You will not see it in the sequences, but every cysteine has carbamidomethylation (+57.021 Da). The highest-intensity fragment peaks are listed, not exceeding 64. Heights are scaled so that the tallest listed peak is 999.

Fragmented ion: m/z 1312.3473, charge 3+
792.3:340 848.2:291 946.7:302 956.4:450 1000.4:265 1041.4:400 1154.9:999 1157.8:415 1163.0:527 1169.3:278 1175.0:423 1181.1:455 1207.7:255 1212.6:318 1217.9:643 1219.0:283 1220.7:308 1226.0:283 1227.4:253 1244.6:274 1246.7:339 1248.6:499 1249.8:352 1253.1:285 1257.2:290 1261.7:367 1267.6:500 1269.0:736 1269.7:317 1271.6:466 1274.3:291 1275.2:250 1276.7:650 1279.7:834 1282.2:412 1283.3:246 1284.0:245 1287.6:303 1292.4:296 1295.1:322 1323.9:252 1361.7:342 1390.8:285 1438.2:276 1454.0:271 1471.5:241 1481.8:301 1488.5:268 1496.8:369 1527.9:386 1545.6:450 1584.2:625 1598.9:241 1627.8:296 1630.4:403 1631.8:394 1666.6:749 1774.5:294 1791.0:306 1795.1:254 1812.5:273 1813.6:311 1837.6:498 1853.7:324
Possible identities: no peptide assigned

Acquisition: Protease used: trypsin. How were the ions fragmented? By CID. MS2 resolution: low (0.5 m/z tolerance).